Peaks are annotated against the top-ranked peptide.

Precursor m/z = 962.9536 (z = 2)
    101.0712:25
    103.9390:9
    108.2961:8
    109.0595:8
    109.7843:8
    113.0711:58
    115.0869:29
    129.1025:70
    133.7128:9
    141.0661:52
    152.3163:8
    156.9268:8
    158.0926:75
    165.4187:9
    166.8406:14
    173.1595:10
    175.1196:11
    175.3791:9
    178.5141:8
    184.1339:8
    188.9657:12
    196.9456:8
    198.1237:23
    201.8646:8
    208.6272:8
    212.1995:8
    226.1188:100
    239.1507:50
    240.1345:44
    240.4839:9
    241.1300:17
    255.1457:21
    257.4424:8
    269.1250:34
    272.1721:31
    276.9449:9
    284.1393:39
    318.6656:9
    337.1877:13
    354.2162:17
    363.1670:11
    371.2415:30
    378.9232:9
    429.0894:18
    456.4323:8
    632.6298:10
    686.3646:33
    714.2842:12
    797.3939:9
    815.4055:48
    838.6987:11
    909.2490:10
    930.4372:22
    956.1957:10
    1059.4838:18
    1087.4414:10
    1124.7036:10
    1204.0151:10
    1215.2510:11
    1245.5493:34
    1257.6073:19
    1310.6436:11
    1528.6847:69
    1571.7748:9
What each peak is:
ion	m/z
y1+	175.1196
y2+	272.1721
y3+	371.2415
y5+	686.3646
y6+	815.4055
y7+	930.4372
y8+	1059.4838
y9+	1245.5493
y11+	1528.6847
b1+	141.0661
b2+	269.1250
y1-NH3+	158.0926
y2-NH3+	255.1457
y3-NH3+	354.2162
y6-H2O+	797.3939
a1+	113.0711
a2+	241.1300
int PW	284.1393
immonium Q	101.0712
Peptide candidates:
1. [+43.0058]-PQKPWWEDEWEVPR | 99%
Formula: C90H121N23O25
Error: +1.2 ppm
Backbone bonds with an ion: 11 of 13
Protein match: Tyrosine-protein kinase Lck (LCK, P06239)
Observed mass: 1923.893 Da

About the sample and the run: The sample comes from Homo sapiens. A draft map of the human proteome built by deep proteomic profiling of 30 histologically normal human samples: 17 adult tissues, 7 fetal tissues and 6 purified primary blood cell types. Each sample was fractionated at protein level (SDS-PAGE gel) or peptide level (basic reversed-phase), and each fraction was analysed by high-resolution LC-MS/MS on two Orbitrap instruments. Sample details: clinical group: histologically normal; time: adult; material: CD4+ T cells; extract: basic reversed-phase peptide fractionation; method: basic reversed-phase fractionation, LTQ Orbitrap Velos; fraction: 07. Enzyme: trypsin. Frag. method: HCD.